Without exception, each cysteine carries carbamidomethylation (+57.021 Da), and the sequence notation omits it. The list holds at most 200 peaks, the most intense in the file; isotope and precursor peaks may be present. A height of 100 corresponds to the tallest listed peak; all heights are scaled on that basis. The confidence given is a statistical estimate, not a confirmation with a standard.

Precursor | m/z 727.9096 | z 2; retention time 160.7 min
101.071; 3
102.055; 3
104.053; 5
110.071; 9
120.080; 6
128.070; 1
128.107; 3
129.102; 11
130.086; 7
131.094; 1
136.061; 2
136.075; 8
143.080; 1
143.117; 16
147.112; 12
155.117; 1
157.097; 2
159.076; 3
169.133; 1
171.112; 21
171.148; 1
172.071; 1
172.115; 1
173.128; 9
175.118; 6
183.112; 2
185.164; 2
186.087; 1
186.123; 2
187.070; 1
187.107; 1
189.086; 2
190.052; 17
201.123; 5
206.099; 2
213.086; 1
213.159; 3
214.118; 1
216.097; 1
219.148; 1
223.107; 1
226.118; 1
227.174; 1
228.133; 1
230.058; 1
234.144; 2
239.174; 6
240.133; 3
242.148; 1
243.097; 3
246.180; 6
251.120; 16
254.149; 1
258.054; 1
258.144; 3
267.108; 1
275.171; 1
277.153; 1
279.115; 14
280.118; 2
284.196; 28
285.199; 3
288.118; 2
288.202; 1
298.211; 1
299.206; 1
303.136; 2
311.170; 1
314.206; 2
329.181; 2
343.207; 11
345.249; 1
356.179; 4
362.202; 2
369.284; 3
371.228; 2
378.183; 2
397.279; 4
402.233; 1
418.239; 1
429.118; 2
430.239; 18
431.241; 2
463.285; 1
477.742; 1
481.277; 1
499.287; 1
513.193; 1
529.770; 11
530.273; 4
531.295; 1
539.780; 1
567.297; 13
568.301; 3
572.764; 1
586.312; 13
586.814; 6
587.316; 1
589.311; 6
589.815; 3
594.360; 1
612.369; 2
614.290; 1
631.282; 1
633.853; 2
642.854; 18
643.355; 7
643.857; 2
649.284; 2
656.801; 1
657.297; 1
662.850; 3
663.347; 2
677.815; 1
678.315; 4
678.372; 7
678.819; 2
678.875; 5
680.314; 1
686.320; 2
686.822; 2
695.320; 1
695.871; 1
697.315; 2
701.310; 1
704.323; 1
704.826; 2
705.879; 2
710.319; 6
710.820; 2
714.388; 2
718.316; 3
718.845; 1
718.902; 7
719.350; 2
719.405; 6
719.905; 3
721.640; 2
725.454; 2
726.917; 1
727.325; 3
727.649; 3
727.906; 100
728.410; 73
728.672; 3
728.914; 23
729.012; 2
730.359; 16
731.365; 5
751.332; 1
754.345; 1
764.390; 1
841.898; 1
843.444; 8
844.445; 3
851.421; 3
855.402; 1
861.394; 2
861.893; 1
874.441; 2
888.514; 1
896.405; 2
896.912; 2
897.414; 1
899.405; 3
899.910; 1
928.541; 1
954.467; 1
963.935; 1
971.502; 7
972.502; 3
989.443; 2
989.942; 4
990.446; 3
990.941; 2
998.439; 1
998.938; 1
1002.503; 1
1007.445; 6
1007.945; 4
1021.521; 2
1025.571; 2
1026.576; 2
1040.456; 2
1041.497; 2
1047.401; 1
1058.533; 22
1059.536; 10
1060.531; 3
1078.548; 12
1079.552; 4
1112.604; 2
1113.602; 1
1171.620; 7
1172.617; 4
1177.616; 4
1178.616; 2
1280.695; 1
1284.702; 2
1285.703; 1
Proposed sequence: VALLSQLYHSPAR, probability 99%
PTMs: none
Explained intensity: 64%
Organism: Homo sapiens
What each peak is: y1 +R 175.12 | y3 +PA 343.21 | y4 +S 430.24 | y5 +H 567.30 | y6 +Y 730.36 | y7 +L 843.44 | y8 +Q 971.50 | y9 +S 1058.53 | y9^2 529.77 | y10 +L 1171.62 | y10^2 586.31 | y11 +L 1284.70 | y11^2 642.85 | y12^2 +A 678.37 | b2 +VA 171.11 | b3 +L 284.20 | b4 +L 397.28 | b6 +SQ 612.37 | b7 +L 725.45 | b8 +Y 888.51 | b9 +H 1025.57 | b10 +S 1112.60 | b12 +PA 1280.70 | y8-NH3 954.47 | y8-NH3^2 477.74 | y9-NH3 1041.50 | y11-H2O^2 633.85 | b6-H2O 594.36 | a2 143.12 | a4 369.28 | p-H2O^2 718.90 | p^2 727.91 | internal-LS-CO 173.13 | internal-LS-H2O 183.11 | internal-LS 201.12 | internal-SQ 216.10 | internal-LL 227.17 | internal-QL 242.15 | internal-LY 277.15 | internal-ALL 298.21 | internal-LSQ-H2O 311.17 | internal-LLS 314.21 | internal-LSQ 329.18 | imm. Q 101.07 | imm. H 110.07 | imm. Y 136.08 | b2 isotope 172.12 | b3 isotope 285.20 | y4 isotope 431.24 | y9^2 isotope 530.27 | y5 isotope 568.30 | y10^2 isotope 586.81 | y10^2 2nd isotope 587.32 | y11^2 isotope 643.36 | y11^2 2nd isotope 643.86 | y12^2 isotope 678.88 | p-H2O^2 isotope 719.41 | p-H2O^2 2nd isotope 719.91 | p^2 isotope 728.41 | p^2 2nd isotope 728.91 | y6 isotope 731.37 | y7 isotope 844.45 | y8 isotope 972.50 | b9 isotope 1026.58 | y9 isotope 1059.54 | y9 2nd isotope 1060.53 | b10 isotope 1113.60 | y10 isotope 1172.62 | y11 isotope 1285.70

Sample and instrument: The sample comes from Homo sapiens. Experimental condition: strain: K562; material: nuclei; treatment: UV crosslinking; dose: 0.4 J/cm2 UVC; extract: serial poly(A) RNA interactome capture; method: nanoLC-MS/MS Q Exactive Plus, data-dependent; fraction: strong anion exchange pH 11. The fragmentation method was HCD.